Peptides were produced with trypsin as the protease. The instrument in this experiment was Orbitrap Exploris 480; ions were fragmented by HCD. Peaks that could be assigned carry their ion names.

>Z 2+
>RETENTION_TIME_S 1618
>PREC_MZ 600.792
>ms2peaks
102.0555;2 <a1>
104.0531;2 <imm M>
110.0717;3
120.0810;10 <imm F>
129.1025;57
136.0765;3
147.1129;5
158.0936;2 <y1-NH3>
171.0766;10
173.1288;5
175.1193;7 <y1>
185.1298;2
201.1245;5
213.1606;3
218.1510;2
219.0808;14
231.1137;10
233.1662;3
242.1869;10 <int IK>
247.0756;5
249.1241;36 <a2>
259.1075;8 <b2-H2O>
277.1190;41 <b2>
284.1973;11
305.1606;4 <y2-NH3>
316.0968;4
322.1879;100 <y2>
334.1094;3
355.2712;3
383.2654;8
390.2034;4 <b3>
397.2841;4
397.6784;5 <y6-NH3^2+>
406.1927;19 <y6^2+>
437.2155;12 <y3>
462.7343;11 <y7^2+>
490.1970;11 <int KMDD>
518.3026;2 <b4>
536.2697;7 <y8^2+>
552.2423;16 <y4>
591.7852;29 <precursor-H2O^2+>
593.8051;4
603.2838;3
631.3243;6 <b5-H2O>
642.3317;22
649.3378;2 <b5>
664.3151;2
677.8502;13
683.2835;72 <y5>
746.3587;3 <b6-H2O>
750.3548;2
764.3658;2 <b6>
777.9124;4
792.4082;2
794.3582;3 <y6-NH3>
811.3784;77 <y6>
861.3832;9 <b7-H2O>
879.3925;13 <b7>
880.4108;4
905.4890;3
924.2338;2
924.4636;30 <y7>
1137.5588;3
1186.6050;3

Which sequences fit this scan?
EFIKMDDFR - 0.99
Apparently also in the isolation window: DMSLAPSGHLKMEWAK (3+), giving y1 147.1129, y2 218.1510, b2 247.0756, b3 334.1094, y5 664.3151, y6 792.4082, y7 905.4890, y10 1186.6050